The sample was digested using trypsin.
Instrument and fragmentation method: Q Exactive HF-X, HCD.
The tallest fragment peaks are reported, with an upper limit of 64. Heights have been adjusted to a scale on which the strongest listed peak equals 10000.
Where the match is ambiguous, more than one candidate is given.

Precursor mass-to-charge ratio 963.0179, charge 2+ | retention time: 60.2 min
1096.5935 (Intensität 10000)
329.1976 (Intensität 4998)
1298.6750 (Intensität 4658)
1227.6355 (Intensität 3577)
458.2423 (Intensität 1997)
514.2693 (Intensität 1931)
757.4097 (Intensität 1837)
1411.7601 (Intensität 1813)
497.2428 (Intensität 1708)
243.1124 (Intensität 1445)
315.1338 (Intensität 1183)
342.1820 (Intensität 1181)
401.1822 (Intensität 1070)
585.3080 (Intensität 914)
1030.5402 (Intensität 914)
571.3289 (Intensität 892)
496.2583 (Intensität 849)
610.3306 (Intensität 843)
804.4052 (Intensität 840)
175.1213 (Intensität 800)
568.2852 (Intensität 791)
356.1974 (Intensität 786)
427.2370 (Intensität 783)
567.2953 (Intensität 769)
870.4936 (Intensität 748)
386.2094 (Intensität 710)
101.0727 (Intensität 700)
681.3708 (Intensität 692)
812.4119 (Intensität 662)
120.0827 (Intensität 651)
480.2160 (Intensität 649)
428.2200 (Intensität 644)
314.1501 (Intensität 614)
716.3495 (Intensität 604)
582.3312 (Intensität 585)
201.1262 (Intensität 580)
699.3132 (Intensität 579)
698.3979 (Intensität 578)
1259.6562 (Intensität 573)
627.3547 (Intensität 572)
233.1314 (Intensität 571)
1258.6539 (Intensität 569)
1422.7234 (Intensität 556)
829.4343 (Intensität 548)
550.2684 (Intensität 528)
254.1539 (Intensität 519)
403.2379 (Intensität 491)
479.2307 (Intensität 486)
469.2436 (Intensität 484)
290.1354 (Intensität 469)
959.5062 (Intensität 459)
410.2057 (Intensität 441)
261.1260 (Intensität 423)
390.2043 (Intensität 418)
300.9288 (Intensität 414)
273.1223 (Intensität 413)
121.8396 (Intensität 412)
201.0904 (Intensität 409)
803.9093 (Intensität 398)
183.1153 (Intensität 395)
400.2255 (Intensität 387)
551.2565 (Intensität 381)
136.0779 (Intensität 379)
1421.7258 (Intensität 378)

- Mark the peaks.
  y1 (175.1213) | y3 (329.1976) | y4 (458.2423) | y5 (571.3289) | y6 (757.4097) | y7 (870.4936) | y9 (1096.5935) | y10 (1227.6355) | y11 (1298.6750) | y12 (1411.7601) | b2 (201.1262) | b4 (386.2094) | b5 (514.2693) | b6 (627.3547) | b7 (698.3979) | b8 (829.4343) | b2-H2O (183.1153) | b3-H2O (254.1539) | b5-H2O (496.2583) | b5-NH3 (497.2428) | b6-NH3 (610.3306) | b7-NH3 (681.3708) | b8-NH3 (812.4119) | internal NQ (243.1124) | internal SAN (273.1223) | internal ANQ (314.1501) | internal NQL (356.1974) | internal SANQ (401.1822) | internal ANQL (427.2370) | imm. Q (101.0727)

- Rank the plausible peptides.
  ISANQLAMPEIWIEPGR (0.99)

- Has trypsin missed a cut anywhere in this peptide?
  No, none.

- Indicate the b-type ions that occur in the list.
  b2, b4, b5, b6, b7 and b8.

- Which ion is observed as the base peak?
  The peak at m/z 1096.5935 is the ion y9, which here means the last 9 residues (PEIWIEPGR), charge 1+.

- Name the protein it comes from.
  Diaminopimelate decarboxylase (lysA, A0A1D2KJ48, Brochothrix thermosphacta), residues 277 to 293.